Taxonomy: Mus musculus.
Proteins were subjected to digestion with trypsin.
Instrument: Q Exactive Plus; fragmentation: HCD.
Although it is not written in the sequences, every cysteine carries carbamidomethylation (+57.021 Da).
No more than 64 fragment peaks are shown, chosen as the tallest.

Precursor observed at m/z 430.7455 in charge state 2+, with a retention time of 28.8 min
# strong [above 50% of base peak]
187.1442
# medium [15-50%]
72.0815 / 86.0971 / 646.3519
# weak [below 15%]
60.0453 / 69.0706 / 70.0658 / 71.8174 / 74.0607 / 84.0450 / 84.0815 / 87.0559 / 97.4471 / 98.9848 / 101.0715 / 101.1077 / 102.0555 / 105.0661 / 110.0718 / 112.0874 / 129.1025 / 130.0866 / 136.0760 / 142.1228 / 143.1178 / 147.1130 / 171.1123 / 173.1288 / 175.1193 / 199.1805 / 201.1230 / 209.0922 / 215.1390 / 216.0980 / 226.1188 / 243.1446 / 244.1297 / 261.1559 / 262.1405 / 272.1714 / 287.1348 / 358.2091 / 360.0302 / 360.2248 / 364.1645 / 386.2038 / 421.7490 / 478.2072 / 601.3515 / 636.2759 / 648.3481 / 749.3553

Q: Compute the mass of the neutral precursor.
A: It is 859.476 Da, since (m/z − 1.00728) × 2 gives that value.

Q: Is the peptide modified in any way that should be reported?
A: No, nothing to report.

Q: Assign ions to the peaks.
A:
m/z 147.1130: y1 +K
m/z 261.1559: y2 +N
m/z 360.2248: y3 +V
m/z 646.3519: y6 +SQA
m/z 215.1390: b2 +TI
m/z 129.1025: y1-H2O
m/z 130.0866: y1-NH3
m/z 243.1446: y2-H2O
m/z 244.1297: y2-NH3
m/z 74.0607: a1
m/z 187.1442: a2
m/z 143.1178: int. AV-CO
m/z 171.1123: int. AV
m/z 173.1288: int. IS-CO
m/z 201.1230: int. IS
m/z 216.0980: int. SQ
m/z 287.1348: int. SQA
m/z 386.2038: int. SQAV
m/z 60.0453: S immonium
m/z 72.0815: V immonium
m/z 84.0450: Q-NH3 immonium
m/z 84.0815: K-NH3 immonium
m/z 86.0971: L/I immonium
m/z 87.0559: N immonium
m/z 101.0715: Q immonium
m/z 101.1077: K immonium

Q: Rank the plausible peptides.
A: TISQAVNK
Est. probability: 90%
Not ruled out: nothing close

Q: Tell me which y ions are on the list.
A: y1, y2, y3 and y6.

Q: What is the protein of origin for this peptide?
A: Nck-associated protein 1 (Nckap1, P28660), residues 636 to 643.

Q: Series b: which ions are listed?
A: b2.

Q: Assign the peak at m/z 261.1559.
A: Peak m/z 261.1559 -> y2: the last 2 residues (NK), charge 1+.